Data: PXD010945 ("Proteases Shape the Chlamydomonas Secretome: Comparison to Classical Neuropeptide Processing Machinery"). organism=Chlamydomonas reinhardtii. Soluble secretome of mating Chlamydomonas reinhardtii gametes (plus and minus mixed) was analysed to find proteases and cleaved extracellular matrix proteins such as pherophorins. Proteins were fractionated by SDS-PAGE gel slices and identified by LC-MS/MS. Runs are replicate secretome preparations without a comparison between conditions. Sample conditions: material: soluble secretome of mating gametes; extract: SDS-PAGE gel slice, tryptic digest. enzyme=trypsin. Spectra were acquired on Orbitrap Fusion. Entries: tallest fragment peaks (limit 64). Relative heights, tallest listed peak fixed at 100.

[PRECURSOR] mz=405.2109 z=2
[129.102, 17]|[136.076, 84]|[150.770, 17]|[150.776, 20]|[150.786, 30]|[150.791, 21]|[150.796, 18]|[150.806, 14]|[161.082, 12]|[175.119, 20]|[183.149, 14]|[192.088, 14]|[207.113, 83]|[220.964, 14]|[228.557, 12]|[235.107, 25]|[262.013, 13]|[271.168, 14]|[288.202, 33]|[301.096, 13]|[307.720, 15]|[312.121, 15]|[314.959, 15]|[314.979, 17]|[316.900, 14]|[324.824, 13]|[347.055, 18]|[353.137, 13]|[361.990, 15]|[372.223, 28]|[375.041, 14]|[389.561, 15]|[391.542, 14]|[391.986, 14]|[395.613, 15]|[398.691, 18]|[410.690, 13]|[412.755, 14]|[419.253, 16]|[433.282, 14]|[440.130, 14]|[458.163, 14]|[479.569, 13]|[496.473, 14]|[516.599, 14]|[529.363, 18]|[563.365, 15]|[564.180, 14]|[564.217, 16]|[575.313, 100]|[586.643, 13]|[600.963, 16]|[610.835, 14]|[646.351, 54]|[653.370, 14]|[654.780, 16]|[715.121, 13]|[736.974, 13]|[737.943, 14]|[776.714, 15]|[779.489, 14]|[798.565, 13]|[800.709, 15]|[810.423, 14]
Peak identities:
m/z 575.31: y5
m/z 136.08: imm(Y)
m/z 207.11: a2
m/z 646.35: y6
m/z 288.20: y2
m/z 235.11: b2
m/z 175.12: y1
Sequence: YAASEIR
Assignment confidence: 0.80
Measured neutral mass: 808.407 Da